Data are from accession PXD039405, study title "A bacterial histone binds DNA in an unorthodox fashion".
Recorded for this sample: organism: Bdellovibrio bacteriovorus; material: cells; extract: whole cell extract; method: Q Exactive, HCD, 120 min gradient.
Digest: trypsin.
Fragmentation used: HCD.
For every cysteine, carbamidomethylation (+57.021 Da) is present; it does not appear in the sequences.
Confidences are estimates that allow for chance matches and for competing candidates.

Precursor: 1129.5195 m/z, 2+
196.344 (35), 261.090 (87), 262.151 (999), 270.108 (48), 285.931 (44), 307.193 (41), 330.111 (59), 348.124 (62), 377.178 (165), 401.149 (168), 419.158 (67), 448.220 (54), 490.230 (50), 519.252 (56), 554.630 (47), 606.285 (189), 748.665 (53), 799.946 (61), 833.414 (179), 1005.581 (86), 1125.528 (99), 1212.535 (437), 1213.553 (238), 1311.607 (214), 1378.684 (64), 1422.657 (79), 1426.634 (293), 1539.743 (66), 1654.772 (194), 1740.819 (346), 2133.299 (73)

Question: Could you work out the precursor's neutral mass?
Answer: 2257.024 Da, from (m/z − 1.00728) × 2.

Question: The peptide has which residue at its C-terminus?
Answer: R (arginine).

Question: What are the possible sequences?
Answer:
1. MESAVSNLDVSYENLSAAN[Deamidated]SR, probability 99%

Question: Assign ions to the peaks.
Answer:
mz,ion
261.090,b2
262.151,y2
330.111,b3-H2O
348.124,b3
377.178,y3
401.149,b4-H2O
419.158,b4
448.220,y4
519.252,y5
606.285,y6
833.414,y8
1125.528,y10
1212.535,y11
1311.607,y12
1426.634,y13
1539.743,y14
1740.819,y16

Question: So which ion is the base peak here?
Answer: m/z 262.151 is due to y2, that is, the last 2 residues (SR), charge 1+.